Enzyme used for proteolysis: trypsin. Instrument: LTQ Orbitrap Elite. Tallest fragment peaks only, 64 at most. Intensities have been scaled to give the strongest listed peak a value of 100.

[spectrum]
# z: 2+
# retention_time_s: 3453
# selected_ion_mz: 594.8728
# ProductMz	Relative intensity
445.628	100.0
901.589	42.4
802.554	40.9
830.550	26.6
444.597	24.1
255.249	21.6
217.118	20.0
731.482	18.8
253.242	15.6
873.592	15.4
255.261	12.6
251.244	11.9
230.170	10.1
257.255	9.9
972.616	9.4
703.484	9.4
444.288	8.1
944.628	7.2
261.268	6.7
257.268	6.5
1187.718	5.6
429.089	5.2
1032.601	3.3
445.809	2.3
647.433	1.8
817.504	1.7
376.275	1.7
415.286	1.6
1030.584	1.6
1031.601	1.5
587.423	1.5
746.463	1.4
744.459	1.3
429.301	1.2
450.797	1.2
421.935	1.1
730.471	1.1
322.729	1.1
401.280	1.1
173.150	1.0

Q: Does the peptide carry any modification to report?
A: The answer is yes: a TMT 6/10/11-plex tag on the N-terminus and a TMT 6/10/11-plex tag on K1.

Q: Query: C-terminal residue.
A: Residue: threonine (T).

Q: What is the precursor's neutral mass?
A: Take the m/z, subtract 1.00728, multiply what remains by 2, and you get 1187.731 Da.

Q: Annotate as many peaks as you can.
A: y2 = 217.118; b1 = 587.423; b3 = 731.482; b4 = 830.550; b5 = 901.589; b6 = 972.616; a3 = 703.484; a4 = 802.554; a5 = 873.592; a6 = 944.628; whole tag = 230.170

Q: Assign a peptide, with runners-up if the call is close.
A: [+229.1629]-K[+229.1629]GSVAAPT
Reliability: 98%

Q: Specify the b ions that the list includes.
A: b1, b3, b4, b5 and b6.

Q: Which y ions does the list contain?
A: y2.